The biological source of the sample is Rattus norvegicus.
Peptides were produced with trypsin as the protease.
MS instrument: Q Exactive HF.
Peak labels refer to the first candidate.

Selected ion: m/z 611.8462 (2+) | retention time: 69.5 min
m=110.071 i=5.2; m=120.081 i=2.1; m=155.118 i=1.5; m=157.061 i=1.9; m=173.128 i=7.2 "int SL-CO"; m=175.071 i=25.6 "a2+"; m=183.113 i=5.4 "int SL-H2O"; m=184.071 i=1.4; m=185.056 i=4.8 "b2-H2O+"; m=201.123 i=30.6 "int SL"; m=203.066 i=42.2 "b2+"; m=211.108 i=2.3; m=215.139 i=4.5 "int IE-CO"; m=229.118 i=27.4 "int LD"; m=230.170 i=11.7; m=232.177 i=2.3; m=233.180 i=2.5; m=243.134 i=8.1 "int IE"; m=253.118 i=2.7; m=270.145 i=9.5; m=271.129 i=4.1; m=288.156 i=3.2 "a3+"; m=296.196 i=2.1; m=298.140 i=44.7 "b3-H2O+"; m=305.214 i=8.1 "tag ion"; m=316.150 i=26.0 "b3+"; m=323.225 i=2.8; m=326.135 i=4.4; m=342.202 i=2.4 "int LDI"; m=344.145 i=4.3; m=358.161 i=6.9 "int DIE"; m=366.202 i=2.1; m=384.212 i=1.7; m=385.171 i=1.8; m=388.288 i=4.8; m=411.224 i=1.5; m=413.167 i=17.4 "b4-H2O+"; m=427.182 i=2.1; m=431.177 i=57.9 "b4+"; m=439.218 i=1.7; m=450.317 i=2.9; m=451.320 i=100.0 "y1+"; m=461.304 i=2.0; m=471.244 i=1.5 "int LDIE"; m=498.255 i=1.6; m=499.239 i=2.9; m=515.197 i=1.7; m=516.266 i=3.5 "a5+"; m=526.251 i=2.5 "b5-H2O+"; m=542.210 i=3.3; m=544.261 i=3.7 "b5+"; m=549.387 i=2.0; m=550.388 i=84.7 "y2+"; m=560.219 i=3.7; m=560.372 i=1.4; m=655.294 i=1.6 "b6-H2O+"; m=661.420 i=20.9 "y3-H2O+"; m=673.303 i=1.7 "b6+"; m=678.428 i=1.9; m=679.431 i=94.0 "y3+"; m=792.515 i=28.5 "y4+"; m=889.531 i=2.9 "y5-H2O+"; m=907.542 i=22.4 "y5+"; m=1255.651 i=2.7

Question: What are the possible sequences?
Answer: DSLDIEVK[TMTpro] (0.99)

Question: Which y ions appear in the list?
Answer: y1, y2, y3, y4 and y5.